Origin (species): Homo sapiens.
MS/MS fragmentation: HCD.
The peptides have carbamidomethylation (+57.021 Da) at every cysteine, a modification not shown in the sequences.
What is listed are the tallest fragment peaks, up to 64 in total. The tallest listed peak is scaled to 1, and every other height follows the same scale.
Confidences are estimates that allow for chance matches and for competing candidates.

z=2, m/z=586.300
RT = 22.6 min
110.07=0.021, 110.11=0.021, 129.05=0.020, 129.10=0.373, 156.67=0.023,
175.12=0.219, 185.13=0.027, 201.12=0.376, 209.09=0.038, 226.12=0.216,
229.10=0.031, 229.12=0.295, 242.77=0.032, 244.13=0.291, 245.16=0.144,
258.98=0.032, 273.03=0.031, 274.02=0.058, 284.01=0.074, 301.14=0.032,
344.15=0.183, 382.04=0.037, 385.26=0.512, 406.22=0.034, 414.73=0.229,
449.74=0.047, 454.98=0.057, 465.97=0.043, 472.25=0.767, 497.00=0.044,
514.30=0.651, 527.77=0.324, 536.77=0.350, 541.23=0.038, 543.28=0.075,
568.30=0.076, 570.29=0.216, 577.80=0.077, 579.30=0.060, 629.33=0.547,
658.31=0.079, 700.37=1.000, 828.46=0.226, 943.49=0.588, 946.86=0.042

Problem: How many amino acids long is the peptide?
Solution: The peptide has 10 residues.

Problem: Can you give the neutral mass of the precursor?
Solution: 1170.585 Da, i.e. (m/z − 1.00728) × 2.

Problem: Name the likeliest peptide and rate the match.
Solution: VEDKADEPIR [90%]

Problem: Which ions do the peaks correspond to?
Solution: 175.12 [y1] | 201.12 [a2] | 229.12 [b2] | 244.13 [int. DK] | 344.15 [b3] | 385.26 [y3] | 406.22 [y7-NH3 2+] | 414.73 [y7 2+] | 472.25 [b4] | 514.30 [y4] | 527.77 [y9-H2O 2+] | 536.77 [y9 2+] | 543.28 [b5] | 577.80 [precursor-NH3 2+] | 629.33 [y5] | 658.31 [b6] | 700.37 [y6] | 828.46 [y7] | 943.49 [y8]